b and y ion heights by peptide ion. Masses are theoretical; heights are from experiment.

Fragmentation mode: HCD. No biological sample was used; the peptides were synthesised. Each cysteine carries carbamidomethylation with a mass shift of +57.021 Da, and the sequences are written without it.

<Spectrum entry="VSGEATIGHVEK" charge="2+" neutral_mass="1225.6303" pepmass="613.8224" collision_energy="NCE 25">
<mass_to_charge>564.288 520.772 854.473 569.304 783.436 1040.537 187.108 147.113 682.388 1127.569 951.489 373.172 276.155 1080.532 444.209 512.283</mass_to_charge>
<I>1.00 0.66 0.63 0.54 0.51 0.50 0.37 0.26 0.25 0.23 0.19 0.12 0.12 0.08 0.07 0.07</I>
<annotation>"y11^2" "y10^2" "y8" "y5" "y7" "y10" "b2" "y1" "y6" "y11" "b10" "b4" "y2" "b11" "b5" "y4"</annotation>
</Spectrum>

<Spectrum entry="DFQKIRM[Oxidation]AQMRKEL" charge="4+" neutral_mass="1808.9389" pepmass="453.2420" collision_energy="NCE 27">
<mass_to_charge>516.622 473.936 132.102 560.289 565.645 431.237 263.103 438.242 393.543 646.352</mass_to_charge>
<I>1.00 0.64 0.51 0.48 0.36 0.27 0.23 0.20 0.11 0.10</I>
<annotation>"y12^3" "y11^3" "y1" "b13^3" "y13^3" "y10^3" "b2" "y7^2" "y9^3" "y10^2"</annotation>
</Spectrum>

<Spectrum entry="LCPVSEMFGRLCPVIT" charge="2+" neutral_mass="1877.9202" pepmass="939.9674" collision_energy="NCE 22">
<mass_to_charge>274.122 1450.664 823.896 429.271 803.410 1605.813 1177.549 880.438 1409.692 725.836 1290.633 470.243 915.508 1062.576 1193.617 589.301 233.150 1322.660 774.362 1646.785 817.358 686.318 964.427 883.425 371.175 645.820 858.487 702.385 557.275</mass_to_charge>
<I>1.00 0.76 0.75 0.71 0.67 0.66 0.53 0.38 0.37 0.35 0.29 0.29 0.25 0.25 0.22 0.19 0.16 0.12 0.12 0.10 0.08 0.08 0.06 0.06 0.05 0.04 0.04 0.04 0.03</I>
<annotation>"b2" "b12" "b14^2" "y4" "y14^2" "y14" "b10" "b15^2" "y12" "b12^2" "b11" "b4" "y8" "y9" "y10" "y5" "y2" "y11" "b13^2" "b14" "b7" "b6" "b8" "y15^2" "b3" "b11^2" "y7" "y6" "b5"</annotation>
</Spectrum>

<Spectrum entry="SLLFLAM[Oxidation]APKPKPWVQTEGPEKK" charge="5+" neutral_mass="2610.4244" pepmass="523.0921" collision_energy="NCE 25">
<mass_to_charge>717.726 680.031 201.123 766.749 314.207 656.352 558.325 279.666 788.415 275.208 874.988 649.841 607.340 147.113 501.303 687.367 916.473 762.414 508.275 458.740 461.276 583.661 394.711 251.155 433.563 138.108</mass_to_charge>
<I>1.00 0.58 0.50 0.32 0.14 0.07 0.06 0.04 0.04 0.04 0.03 0.03 0.03 0.03 0.02 0.02 0.01 0.01 0.01 0.01 0.01 0.01 0.01 0.01 0.01 0.01</I>
<annotation>"y19^3" "y18^3" "b2" "y20^3" "b3" "y17^3" "y5" "y5^2" "y7" "y2" "y15^2" "y11^2" "y16^3" "y1" "y4" "y6" "y8" "y13^2" "y9^2" "y8^2" "b4" "y15^3" "y7^2" "y4^2" "y11^3" "y2^2"</annotation>
</Spectrum>

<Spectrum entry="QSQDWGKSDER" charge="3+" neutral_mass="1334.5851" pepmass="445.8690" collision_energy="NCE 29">
<mass_to_charge>506.221 439.212 304.162 691.337 346.172 496.725 175.119 604.271 419.188 634.315 216.098 877.416 317.661 560.755 992.443 253.614</mass_to_charge>
<I>1.00 0.66 0.62 0.50 0.38 0.37 0.30 0.17 0.16 0.14 0.11 0.09 0.08 0.07 0.05 0.01</I>
<annotation>"y4" "y7^2" "y2" "y6" "y6^2" "y8^2" "y1" "y10^2" "y3" "y5" "b2" "y7" "y5^2" "y9^2" "y8" "y4^2"</annotation>
</Spectrum>

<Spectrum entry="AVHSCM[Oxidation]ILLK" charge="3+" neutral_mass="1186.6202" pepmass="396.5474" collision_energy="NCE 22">
<mass_to_charge>373.281 486.365 351.639 147.113 260.197 702.270 509.265 558.799 815.354 408.181 555.234 397.219 633.400 464.723 278.121 171.113 928.438 308.172 317.204 440.735 880.463 243.686 395.204 187.144 793.431</mass_to_charge>
<I>1.00 0.64 0.54 0.53 0.50 0.49 0.47 0.37 0.26 0.25 0.24 0.23 0.12 0.10 0.10 0.10 0.09 0.08 0.07 0.06 0.04 0.04 0.04 0.04 0.01</I>
<annotation>"y3" "y4" "b6^2" "y1" "y2" "b6" "y8^2" "y9^2" "b7" "b7^2" "b5" "y6^2" "y5" "b8^2" "b5^2" "b2" "b8" "b3" "y5^2" "y7^2" "y7" "y4^2" "b4" "y3^2" "y6"</annotation>
</Spectrum>

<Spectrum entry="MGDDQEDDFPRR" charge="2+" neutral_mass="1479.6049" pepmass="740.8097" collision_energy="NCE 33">
<mass_to_charge>575.341 531.752 589.265 175.119 906.278 690.368 419.123 428.273 304.096 1306.500 791.251 547.182 403.201 676.224 646.779 805.395 934.438 675.289 189.069 1053.347 467.723 331.220</mass_to_charge>
<I>1.00 0.64 0.47 0.46 0.29 0.21 0.15 0.11 0.09 0.09 0.09 0.07 0.06 0.06 0.06 0.05 0.05 0.05 0.04 0.03 0.02 0.02</I>
<annotation>"y4" "y8^2" "y9^2" "y1" "b8" "y5" "b4" "y3" "b3" "b11" "b7" "b5" "y6^2" "b6" "y10^2" "y6" "y7" "y11^2" "b2" "b9" "y7^2" "y2"</annotation>
</Spectrum>

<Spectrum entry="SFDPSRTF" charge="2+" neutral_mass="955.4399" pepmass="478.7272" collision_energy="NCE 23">
<mass_to_charge>607.320 722.347 350.135 235.108 361.677 304.164 510.267 166.086 435.211 791.368 690.321 267.134 396.188 423.235 869.415 447.187</mass_to_charge>
<I>1.00 0.91 0.48 0.46 0.16 0.12 0.04 0.03 0.02 0.02 0.02 0.02 0.01 0.01 0.01 0.01</I>
<annotation>"y5" "y6" "b3" "b2" "y6^2" "y5^2" "y4" "y1" "y7^2" "b7" "b6" "y2" "b7^2" "y3" "y7" "b4"</annotation>
</Spectrum>

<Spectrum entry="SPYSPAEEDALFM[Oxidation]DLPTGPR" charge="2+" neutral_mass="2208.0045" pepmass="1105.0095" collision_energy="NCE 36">
<mass_to_charge>640.378 527.294 348.155 185.092 435.187 755.405 1049.508 329.193 175.119 272.172 1233.630 902.440 1162.593</mass_to_charge>
<I>1.00 0.56 0.41 0.38 0.21 0.15 0.14 0.11 0.08 0.06 0.06 0.06 0.04</I>
<annotation>"y6" "y5" "b3" "b2" "b4" "y7" "y9" "y3" "y1" "y2" "y11" "y8" "y10"</annotation>
</Spectrum>

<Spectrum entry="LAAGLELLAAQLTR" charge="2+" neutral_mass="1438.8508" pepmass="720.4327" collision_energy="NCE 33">
<mass_to_charge>659.383 1014.594 772.468 885.552 185.128 588.346 313.187 1184.700 1255.737 555.314 175.119 517.309 668.398 256.166 426.271 1127.678 389.251 276.167 1326.774</mass_to_charge>
<I>1.00 0.91 0.82 0.76 0.75 0.53 0.30 0.29 0.26 0.22 0.18 0.17 0.16 0.15 0.12 0.10 0.10 0.09 0.08</I>
<annotation>"y6" "y9" "y7" "y8" "b2" "y5" "b4" "y11" "y12" "b6" "y1" "y4" "b7" "b3" "b5" "y10" "y3" "y2" "y13"</annotation>
</Spectrum>

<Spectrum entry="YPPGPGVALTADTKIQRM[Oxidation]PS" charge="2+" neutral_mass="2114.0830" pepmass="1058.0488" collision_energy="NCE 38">
<mass_to_charge>976.517 976.524 261.123 927.991 879.464 203.103 415.198 1447.757 668.340 1263.636 1854.974 850.954 1376.720 634.298 1162.589 747.382 1091.551 875.477 358.176 506.239</mass_to_charge>
<I>1.00 1.00 0.67 0.20 0.19 0.16 0.14 0.13 0.12 0.12 0.12 0.11 0.09 0.08 0.08 0.07 0.07 0.07 0.06 0.06</I>
<annotation>"y19^2" "y8" "b2" "y18^2" "y17^2" "y2" "b4" "y13" "b7" "y11" "y18" "y16^2" "y12" "y5" "y10" "y6" "y9" "y7" "b3" "y4"</annotation>
</Spectrum>

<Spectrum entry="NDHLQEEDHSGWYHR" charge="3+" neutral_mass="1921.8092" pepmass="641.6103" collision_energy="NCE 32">
<mass_to_charge>805.374 718.342 778.847 175.119 367.136 471.720 981.391 722.305 475.241 480.220 942.433 529.234 658.276 661.320 847.377 312.178 608.279 559.729 866.364 1057.460 593.755 1315.545 1186.502 403.191 603.245 631.755 737.321 230.077 184.072</mass_to_charge>
<I>1.00 0.74 0.48 0.42 0.38 0.32 0.27 0.25 0.23 0.21 0.20 0.19 0.18 0.17 0.17 0.14 0.13 0.13 0.08 0.08 0.07 0.07 0.04 0.04 0.04 0.03 0.03 0.02 0.02</I>
<annotation>"y6" "y5" "y12^2" "y1" "b3" "y7^2" "b8" "y11^2" "y3" "b4" "y7" "y8^2" "y10^2" "y4" "y13^2" "y2" "b5" "b9^2" "b7" "y8" "y9^2" "y10" "y9" "y6^2" "b10^2" "b11^2" "b6" "b2" "b3^2"</annotation>
</Spectrum>